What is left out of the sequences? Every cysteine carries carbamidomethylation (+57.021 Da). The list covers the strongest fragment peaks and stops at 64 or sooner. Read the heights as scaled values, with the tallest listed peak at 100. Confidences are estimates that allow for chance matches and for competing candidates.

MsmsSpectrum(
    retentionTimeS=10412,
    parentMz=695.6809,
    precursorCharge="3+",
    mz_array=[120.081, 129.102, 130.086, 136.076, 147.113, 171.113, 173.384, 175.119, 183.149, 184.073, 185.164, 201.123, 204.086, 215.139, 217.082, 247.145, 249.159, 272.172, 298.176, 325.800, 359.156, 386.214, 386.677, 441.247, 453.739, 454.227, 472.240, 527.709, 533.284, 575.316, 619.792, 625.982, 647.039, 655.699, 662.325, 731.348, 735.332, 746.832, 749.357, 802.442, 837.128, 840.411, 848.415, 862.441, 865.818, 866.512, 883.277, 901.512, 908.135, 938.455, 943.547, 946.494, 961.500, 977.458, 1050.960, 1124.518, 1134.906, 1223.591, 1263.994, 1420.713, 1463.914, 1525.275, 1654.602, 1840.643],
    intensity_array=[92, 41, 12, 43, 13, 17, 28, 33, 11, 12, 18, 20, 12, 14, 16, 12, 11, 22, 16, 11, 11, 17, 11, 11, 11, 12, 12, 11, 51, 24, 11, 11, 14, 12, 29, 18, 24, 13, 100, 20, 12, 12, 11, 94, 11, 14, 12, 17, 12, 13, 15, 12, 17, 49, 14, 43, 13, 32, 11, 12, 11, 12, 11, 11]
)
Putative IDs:
1. KYEGQEIEFVISEFNPR (near certain)
Mods: none
Elemental formula: C95H141N23O30
Precursor error: -0.3 ppm
Matched intensity: 52%
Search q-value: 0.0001
Observed mass: 2084.021 Da
Peak labels: imm F at 120.08, imm Y at 136.08, y1 at 175.12, int IS at 201.12, int SE at 217.08, int FV at 247.15, y2 at 272.17, y3 at 386.21, y4 at 533.28, y5 at 662.33, y6-H2O at 731.35, b6 at 735.33, y6 at 749.36, b7 at 848.42, y7 at 862.44, b8 at 977.46, b9 at 1124.52, b10 at 1223.59

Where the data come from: The protein sample was treated with trypsin for digestion. Acquisition: HCD on Orbitrap Fusion.